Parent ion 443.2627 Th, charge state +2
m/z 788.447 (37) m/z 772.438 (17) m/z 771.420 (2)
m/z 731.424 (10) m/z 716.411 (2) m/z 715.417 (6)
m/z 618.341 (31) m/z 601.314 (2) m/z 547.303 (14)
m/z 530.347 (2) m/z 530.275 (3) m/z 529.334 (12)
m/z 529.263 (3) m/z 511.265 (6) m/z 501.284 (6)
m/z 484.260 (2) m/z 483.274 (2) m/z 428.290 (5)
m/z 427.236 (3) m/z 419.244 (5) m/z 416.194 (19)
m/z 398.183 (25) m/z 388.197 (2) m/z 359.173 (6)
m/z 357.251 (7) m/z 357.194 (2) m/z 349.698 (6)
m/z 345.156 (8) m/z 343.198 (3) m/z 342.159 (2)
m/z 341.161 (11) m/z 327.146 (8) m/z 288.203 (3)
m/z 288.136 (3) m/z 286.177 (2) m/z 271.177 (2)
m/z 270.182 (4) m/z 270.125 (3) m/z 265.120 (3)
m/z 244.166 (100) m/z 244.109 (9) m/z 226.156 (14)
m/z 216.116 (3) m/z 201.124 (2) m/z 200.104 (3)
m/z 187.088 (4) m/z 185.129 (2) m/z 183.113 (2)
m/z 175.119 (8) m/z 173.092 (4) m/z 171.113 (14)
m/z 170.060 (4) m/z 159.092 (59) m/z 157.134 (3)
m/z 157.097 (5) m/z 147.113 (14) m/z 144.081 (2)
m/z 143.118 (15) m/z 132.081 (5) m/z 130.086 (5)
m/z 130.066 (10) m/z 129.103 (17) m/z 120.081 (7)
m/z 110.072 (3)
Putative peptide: LGWTAIPK
Confidence: firm
Elemental formula: C43H68N10O10; Calculated mass: 884.5120 Da; Precursor error: -1.3 ppm; Cleavages seen: 7 of 7; Order taken from the database: none
Marked peaks:
y1-H2O: 129.103
y1-NH3: 130.086
a2: 143.118
y1: 147.113
int. AI-CO: 157.134
immonium W: 159.092
b2: 171.113
int. TA: 173.092
int. AI: 185.129
y2-H2O: 226.156
int. GW: 244.109
y2: 244.166
int. WT-H2O: 270.125
int. TAI: 286.177
int. WT: 288.136
int. GWT-H2O: 327.146
int. WTA-H2O: 341.161
int. GWT: 345.156
y6-NH3++: 349.698
b3: 357.194
y3: 357.251
int. WTA: 359.173
int. GWTA: 416.194
y4: 428.290
b5-H2O: 511.265
y5: 529.334
y6: 715.417
y7: 772.438
Likely interfering peptide: VGLAQMLR, charge 2, m/z 444.26; its peaks: b2 157.097, y1 175.119, b3 270.182, y2 288.203, y3 419.244, y4 547.303, y5 618.341, y6 731.424, y7 788.447

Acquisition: The proteins underwent trypsin digestion. Fragmentation = HCD.